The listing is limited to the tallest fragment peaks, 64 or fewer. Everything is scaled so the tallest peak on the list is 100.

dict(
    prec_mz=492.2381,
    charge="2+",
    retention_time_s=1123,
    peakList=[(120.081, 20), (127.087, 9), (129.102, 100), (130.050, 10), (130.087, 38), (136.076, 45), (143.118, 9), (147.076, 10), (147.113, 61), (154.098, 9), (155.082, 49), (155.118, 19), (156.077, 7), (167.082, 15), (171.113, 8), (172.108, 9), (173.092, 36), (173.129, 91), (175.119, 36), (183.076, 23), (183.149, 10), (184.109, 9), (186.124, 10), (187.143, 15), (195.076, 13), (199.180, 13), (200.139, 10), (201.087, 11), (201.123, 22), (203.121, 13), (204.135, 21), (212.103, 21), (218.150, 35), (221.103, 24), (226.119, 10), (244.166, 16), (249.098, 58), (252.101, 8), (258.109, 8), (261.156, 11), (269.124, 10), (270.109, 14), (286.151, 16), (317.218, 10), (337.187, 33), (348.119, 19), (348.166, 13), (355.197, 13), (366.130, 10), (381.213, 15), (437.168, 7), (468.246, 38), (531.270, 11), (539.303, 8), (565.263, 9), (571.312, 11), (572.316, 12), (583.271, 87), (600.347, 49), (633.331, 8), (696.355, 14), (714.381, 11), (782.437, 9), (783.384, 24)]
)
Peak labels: y1 = 147.113, y2 = 218.150, y3 = 381.213, y4 = 468.246, y5 = 583.271, y6 = 696.355, y7 = 783.384, b2 = 201.087, y1-H2O = 129.102, y1-NH3 = 130.087, y2-H2O = 200.139, y2-NH3 = 201.123, y5-H2O = 565.263, b2-H2O = 183.076, b3-H2O = 270.109, a2 = 173.092, DSY-H2O internal = 348.119, DSY internal = 366.130, DSYA internal = 437.168, immonium Y = 136.076
Top hit: EASIDSYAK, confident
Modifications: none
Chemical formula: C42H66N10O17
Calculated monoisotopic mass: 982.4607 Da
Share of listed intensity explained: 44%
Species: Mus musculus
Cleavage: one end was not made by the enzyme
Order not shown by the fragments: E1-A2

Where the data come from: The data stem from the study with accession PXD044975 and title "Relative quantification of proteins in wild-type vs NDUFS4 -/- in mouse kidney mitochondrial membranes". The sample was obtained from Mus musculus. Sample details: material: kidney mitochondrial membranes; genotype: Ndufs4 knockout (-/-); health: Leigh syndrome model; time: age 4-5 weeks. Protease: trypsin. Run on Q Exactive HF, fragmented with HCD.